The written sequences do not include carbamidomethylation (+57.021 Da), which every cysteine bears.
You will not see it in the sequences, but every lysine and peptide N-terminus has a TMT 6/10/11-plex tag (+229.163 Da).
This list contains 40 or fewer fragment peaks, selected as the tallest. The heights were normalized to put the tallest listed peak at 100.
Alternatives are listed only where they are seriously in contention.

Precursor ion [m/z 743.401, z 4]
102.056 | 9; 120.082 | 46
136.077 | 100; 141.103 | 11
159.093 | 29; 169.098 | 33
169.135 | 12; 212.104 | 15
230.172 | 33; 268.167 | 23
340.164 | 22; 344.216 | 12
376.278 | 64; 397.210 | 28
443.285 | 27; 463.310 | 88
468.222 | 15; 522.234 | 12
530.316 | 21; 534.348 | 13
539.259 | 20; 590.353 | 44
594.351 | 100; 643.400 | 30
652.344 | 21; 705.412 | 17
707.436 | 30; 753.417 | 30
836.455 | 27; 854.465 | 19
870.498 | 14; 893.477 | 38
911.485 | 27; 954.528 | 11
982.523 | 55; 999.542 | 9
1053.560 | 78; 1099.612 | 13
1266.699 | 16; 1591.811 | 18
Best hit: NVFYTGAAPNQQAIPAVEYLMSK
Match probability: 0.99
PTMs: only the fixed ones; Elemental formula: C130[13C]8H214N30[15N]2O38S; Monoisotopic mass: 2969.5727 Da; Intensity explained: 88%; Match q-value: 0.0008; Observed mass: 2969.575 Da
Marked peaks: 376.278 y1; 463.310 y2; 594.351 y3; 707.436 y4; 870.498 y5; 999.542 y6; 1266.699 y9; 344.216 b1; 443.285 b2; 590.353 b3; 753.417 b4; 854.465 b5; 911.485 b6; 982.523 b7; 1053.560 b8; 1591.811 b13; 836.455 b5-H2O; 893.477 b6-H2O; 954.528 a7; 141.103 internal-AP-CO; 169.098 internal-AP; 212.104 internal-PN; 268.167 internal-PAV; 340.164 internal-PNQ; 397.210 internal-PAVE; 468.222 internal-PNQQ; 539.259 internal-PNQQA; 652.344 internal-PNQQAI; 102.056 E immonium; 120.082 F immonium; 136.077 Y immonium; 230.172 cleaved tag

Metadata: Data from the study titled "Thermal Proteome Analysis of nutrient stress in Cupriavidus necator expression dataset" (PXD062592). The sample material stems from Cupriavidus necator H16. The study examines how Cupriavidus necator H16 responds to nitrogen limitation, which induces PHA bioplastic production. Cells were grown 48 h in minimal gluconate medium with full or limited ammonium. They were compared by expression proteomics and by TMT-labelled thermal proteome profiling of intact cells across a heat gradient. Experimental condition: strain: H16; material: cells. Digestion protease: trypsin. What were the spectra measured on? Q Exactive. The peak lists were processed by MaxQuant, which moves fragments of known charge to their 1+ m/z.